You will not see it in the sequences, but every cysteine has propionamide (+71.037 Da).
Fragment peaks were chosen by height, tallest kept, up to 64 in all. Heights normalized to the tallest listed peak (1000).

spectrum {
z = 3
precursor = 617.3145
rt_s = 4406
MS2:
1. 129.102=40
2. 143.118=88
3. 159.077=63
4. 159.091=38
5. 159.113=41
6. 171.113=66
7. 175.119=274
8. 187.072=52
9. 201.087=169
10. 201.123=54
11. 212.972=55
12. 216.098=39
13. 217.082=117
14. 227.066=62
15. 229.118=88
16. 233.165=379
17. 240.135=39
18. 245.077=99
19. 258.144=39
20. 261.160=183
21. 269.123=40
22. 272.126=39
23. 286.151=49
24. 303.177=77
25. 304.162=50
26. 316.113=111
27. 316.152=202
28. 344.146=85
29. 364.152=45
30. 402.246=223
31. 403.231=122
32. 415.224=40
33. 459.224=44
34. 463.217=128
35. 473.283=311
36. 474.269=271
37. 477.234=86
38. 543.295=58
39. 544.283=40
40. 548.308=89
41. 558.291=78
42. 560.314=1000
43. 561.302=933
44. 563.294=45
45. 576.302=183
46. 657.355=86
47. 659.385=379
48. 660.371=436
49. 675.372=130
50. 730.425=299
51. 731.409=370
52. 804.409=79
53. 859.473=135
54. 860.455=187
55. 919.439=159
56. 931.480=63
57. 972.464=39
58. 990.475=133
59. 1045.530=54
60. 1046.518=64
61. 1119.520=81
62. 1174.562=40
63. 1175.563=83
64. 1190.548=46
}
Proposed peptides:
1. IFSEVVEDAEAVSAVQR picked at isotope +1 | 70%
2. IFSEVVEDAEAVSAVQ[+0.9840]R | 15%
Either deamidation, or the instrument picked a heavier isotope.
From protein: L-serine deaminase (SDSL, A5PKH5); Taxon: Bos taurus; Measured neutral mass: 1848.922 Da (M+1 peak)
Assignments under the best match:
175.119  y1
303.177  y2
402.246  y3
473.283  y4
560.314  y5
659.385  y6
730.425  y7
859.473  y8
1045.530  y10
1174.562  y11
261.160  b2
477.234  b4
576.302  b5
675.372  b6
804.409  b7
919.439  b8
990.475  b9
1119.520  b10
1190.548  b11
286.151  y2-NH3
543.295  y5-NH3
459.224  b4-H2O
558.291  b5-H2O
657.355  b6-H2O
972.464  b9-H2O
233.165  a2
548.308  a5
143.118  internal AV-CO
159.077  internal SA
171.113  internal AV
187.072  internal DA
201.087  internal AE
201.123  internal EV-CO
217.082  internal SE
227.066  internal ED-H2O
229.118  internal EV
240.135  internal AVS-H2O
245.077  internal ED
258.144  internal AVS
272.126  internal AEA
316.113  internal EDA
316.152  internal SEV
344.146  internal VED
364.152  internal FSE
463.217  internal FSEV
1175.563  y11 iso1

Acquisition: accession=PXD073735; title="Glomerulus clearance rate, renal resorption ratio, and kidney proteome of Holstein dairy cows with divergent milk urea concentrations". Biological source: Bos taurus. Sample conditions: strain: German Holstein; material: kidney cortex and medulla; medium: total mixed ration, 15% crude protein. The protein sample was treated with trypsin for digestion. These spectra were measured on Q Exactive HF.